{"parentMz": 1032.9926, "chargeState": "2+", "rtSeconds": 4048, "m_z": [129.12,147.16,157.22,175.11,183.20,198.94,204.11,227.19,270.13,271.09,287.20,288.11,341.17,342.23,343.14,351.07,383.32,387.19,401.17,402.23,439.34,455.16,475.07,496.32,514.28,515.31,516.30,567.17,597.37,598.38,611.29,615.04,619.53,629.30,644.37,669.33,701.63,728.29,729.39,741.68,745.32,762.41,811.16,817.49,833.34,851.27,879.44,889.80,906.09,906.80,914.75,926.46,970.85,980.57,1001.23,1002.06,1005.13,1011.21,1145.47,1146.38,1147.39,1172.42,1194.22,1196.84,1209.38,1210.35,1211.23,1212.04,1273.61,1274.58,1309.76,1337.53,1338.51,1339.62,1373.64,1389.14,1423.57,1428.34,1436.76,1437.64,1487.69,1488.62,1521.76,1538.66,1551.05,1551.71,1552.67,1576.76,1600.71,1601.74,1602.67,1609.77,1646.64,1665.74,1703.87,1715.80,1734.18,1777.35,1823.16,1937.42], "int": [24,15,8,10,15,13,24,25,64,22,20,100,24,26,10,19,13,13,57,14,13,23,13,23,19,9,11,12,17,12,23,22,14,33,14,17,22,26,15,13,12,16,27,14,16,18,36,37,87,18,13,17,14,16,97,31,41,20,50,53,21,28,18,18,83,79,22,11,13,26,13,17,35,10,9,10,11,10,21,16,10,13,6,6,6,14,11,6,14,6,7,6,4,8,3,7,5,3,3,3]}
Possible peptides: {"SSILLDVKPWDDETDM[+15.9949]GK": "confident, 99%"}
Formula: C89H141N21O33S
Calculated mass: 2063.9721 Da
Error: -0.7 ppm
Explained intensity: 37%
Bonds covered: 11 of 17
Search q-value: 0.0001
Precursor neutral mass: 2063.971 Da
Stretches of unproven order: P9-D11, D12-E13, T14-D15, G17-K18
Ions assigned: 204.11 y2, 351.07 y3, 567.17 y5, 811.16 y7, 1209.38 y10, 1337.53 y11, 669.33 y11^2, 1551.71 y13, 889.80 y15^2, 175.11 b2, 288.11 b3, 401.17 b4, 514.28 b5, 629.30 b6, 728.29 b7, 129.12 y1-H2O, 1646.64 y14-H2O, 980.57 y17-H2O^2, 270.13 b3-H2O, 496.32 b5-H2O, 611.29 b6-H2O, 147.16 y1 or a2, 402.23 b4 isotope, 515.31 b5 isotope, 729.39 b7 isotope, 1210.35 y10 isotope, 1552.67 y13 isotope

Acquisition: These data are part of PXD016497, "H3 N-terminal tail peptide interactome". The biological source of the sample is Xenopus laevis. Recorded for this sample: material: egg extract; extract: biotinylated H3.3 N-terminal tail peptide pull-down, streptavidin beads. Proteins were subjected to digestion with trypsin. Which instrument and fragmentation? Orbitrap Fusion and HCD. Low-resolution MS/MS; allow 0.5 m/z on fragment masses.